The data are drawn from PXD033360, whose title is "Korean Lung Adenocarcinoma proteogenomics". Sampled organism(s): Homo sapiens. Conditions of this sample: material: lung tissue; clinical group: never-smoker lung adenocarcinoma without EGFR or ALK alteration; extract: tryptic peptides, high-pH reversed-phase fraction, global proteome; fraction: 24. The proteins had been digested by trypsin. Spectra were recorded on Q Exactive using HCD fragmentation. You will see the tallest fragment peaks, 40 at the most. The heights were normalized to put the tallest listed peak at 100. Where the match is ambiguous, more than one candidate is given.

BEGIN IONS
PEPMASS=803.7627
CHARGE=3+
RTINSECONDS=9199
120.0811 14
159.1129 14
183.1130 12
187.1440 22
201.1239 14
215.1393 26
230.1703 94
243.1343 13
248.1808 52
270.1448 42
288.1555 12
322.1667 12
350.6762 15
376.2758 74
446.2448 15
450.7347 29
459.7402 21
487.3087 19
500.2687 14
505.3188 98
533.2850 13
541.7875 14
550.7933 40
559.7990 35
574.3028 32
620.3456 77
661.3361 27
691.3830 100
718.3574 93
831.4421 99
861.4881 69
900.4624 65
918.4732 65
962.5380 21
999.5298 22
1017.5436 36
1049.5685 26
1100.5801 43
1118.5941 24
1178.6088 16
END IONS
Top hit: [+229.1629]-SEQSGLSVTLESTGLADEK[+229.1629]
Confidence in the match: confident, 99%
Modified residues: a TMT 6/10/11-plex tag on the N-terminus and a TMT 6/10/11-plex tag on K19; Chemical formula: C96[13C]8H175N23[15N]2O39; Theoretical neutral mass: 2408.2688 Da; Intensity explained: 82%; Backbone bonds with an ion: 16 of 18; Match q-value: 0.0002; Source protein: BLOC-2 complex member HPS3 (HPS3, Q969F9); Residues the ladder does not order: S1-E2, G14-L15
Assigned peaks:
m/z 183.11: internal-LS-H2O
m/z 187.14: internal-TL-CO
m/z 201.12: internal-LS
m/z 215.14: internal-TL
m/z 230.17: cleaved tag
m/z 243.13: internal-LE
m/z 270.14: internal-SVT-H2O
m/z 288.16: internal-SVT
m/z 376.28: y1
m/z 446.24: b2
m/z 487.31: y2-H2O
m/z 505.32: y2
m/z 574.30: b3
m/z 620.35: y3
m/z 661.34: b4
m/z 691.38: y4
m/z 718.36: b5
m/z 831.44: b6
m/z 861.49: y6
m/z 900.46: b7-H2O
m/z 918.47: b7
m/z 962.54: y7
m/z 999.53: b8-H2O
m/z 1017.54: b8
m/z 1049.57: y8
m/z 1100.58: b9-H2O
m/z 1118.59: b9
m/z 1178.61: y9